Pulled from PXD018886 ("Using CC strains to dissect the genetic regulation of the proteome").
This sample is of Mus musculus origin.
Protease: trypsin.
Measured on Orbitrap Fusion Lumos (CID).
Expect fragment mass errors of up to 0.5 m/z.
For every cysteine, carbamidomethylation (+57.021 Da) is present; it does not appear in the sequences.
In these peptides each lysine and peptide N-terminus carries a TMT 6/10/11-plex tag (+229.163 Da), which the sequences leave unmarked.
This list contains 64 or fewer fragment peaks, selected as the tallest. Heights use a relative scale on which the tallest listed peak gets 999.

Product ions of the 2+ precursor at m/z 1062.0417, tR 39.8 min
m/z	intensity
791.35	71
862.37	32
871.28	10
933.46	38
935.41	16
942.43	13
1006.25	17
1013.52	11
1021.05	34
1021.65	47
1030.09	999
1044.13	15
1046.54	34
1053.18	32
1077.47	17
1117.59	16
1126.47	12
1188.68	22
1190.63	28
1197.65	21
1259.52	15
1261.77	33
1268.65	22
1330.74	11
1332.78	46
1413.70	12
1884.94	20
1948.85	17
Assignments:
- 791.35: y(7)+
- 1332.78: b(12)+
- 933.46: y(9)+
- 1046.54: y(10)+
- 1261.77: b(11)+
- 862.37: y(8)+
- 1053.18: p-H2O++
- 1190.63: b(10)+
- 1188.68: y(12)+
- 1948.85: b(18)+
- 1077.47: b(9)+
- 935.41: b(7)+
ID: NSNTM[Oxidation]AAAALAAPSLGFDR
Certainty: firm
Close rivals: none
Intensity explained: 23%; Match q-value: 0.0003; Protein match: Aspartate dehydrogenase domain-containing protein (Aspdh, Q9DCQ2); Position in protein: 194-212; Species: Mus musculus; Measured neutral mass: 2122.069 Da